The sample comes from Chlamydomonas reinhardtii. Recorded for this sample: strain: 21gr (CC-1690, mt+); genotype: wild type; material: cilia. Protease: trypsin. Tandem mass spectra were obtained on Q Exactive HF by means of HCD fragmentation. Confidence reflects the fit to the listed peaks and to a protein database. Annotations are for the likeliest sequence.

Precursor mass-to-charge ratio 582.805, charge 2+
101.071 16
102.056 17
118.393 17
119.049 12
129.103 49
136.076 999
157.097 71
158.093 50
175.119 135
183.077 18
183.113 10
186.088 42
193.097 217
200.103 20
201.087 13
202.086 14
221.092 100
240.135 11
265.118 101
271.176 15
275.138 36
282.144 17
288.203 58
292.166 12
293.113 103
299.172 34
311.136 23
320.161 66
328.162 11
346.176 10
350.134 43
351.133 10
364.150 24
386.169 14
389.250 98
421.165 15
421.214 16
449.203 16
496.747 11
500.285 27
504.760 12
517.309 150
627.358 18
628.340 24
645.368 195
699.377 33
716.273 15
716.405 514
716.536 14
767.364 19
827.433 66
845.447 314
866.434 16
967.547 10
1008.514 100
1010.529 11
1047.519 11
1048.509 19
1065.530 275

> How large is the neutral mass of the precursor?
The value is 1163.595 Da, the product of (m/z − 1.00728) and 2.

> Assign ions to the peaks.
175.119: y1
288.203: y2
389.250: y3
517.309: y4
645.368: y5
716.405: y6
845.447: y7
1008.514: y8
504.760: y8(2+)
1065.530: y9
157.097: b2
320.161: b3
449.203: b4
158.093: y1-NH3
271.176: y2-NH3
500.285: y4-NH3
627.358: y5-H2O
628.340: y5-NH3
699.377: y6-NH3
827.433: y7-H2O
1047.519: y9-H2O
1048.509: y9-NH3
129.103: a2
292.166: a3
183.077: int(EA-H2O)
193.097: int(GY-CO)
200.103: int(AQ)
201.087: int(EA)
221.092: int(GY)
265.118: int(YE-CO)
293.113: int(YE)
328.162: int(AQQ)
350.134: int(GYE)
364.150: int(YEA)
101.071: imm Q
102.056: imm E
136.076: imm Y

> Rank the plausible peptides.
VGYEAQQTLR
Chance of being right: 99%
Alternative assignments: n/a